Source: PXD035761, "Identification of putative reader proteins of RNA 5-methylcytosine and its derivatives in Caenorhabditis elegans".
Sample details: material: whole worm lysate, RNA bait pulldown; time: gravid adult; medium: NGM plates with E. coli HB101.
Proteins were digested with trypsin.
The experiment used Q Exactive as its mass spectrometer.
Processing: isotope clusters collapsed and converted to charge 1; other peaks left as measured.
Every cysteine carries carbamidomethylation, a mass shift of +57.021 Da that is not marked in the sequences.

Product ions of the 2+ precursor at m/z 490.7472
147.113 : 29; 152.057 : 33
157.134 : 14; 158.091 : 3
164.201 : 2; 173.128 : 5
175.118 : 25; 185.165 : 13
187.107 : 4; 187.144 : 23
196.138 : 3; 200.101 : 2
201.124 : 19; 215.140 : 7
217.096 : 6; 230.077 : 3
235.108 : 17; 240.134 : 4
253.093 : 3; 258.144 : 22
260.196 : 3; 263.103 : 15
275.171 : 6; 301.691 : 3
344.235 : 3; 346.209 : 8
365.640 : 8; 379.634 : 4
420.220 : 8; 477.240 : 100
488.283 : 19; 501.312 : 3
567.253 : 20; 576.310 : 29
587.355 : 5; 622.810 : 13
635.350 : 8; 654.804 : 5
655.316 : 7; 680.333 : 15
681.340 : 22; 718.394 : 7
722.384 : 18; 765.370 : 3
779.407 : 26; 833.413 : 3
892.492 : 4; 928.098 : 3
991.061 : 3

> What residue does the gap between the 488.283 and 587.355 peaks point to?
The gap is 99.072, which matches valine (V), residue mass 99.068.

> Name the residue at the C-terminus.
Lysine [K].

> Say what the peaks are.
147.11 y1+ | 235.11 a2+ | 258.14 y2-NH3+ | 263.10 b2+ | 275.17 y2+ | 346.21 y3+ | 488.28 y5+ | 587.36 y6+ | 718.39 y7+ | 833.41 y8+

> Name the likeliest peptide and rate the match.
* FDMVAAAQK	99%